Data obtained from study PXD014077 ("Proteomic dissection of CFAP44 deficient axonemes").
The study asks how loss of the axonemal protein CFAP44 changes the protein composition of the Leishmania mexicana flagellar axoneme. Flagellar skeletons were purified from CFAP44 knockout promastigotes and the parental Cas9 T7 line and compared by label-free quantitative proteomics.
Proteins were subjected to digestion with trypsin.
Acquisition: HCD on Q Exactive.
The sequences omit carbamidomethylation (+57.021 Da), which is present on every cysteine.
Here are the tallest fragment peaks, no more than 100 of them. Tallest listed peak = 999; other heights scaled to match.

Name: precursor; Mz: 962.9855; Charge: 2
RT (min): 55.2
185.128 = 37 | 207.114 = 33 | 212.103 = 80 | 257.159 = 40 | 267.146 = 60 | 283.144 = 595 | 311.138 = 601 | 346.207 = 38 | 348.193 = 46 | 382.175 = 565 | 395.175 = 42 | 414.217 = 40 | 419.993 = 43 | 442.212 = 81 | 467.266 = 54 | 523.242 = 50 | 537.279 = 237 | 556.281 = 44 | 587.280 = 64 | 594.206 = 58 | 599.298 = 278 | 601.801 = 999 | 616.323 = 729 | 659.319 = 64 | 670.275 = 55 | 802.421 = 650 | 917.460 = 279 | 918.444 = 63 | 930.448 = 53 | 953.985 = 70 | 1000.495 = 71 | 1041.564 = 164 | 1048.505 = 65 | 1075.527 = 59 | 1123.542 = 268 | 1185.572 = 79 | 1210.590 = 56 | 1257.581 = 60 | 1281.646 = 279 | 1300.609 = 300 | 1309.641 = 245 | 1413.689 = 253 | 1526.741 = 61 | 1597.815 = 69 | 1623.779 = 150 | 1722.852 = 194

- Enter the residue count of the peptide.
  The peptide has 17 residues.

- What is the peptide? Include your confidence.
  #1 FYAILDERDSVPGGMVR 0.99

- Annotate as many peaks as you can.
  internal AI = 185.128 | internal PGG = 212.103 | y2-NH3 = 257.159 | a2 = 283.144 | b2 = 311.138 | internal YAI = 348.193 | b3 = 382.175 | internal PGGMV = 442.212 | y10^2 = 537.279 | y6-NH3 = 599.298 | y11^2 = 601.801 | y6 = 616.323 | y12^2 = 659.319 | y8 = 802.421 | precursor-H2O^2 = 953.985 | b9 = 1123.542 | y11-NH3 = 1185.572 | a11 = 1281.646 | b11 = 1309.641 | y13-NH3 = 1413.689

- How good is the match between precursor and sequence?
  Expected m/z 962.9829; deviation +2.7 ppm.

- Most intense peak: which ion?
  m/z 601.801 is identified as y11^2, representing the last 11 residues (ERDSVPGGMVR), charge 2+.

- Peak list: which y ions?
  y6, y8, y10, y11 and y12.

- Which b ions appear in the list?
  b2, b3, b9 and b11.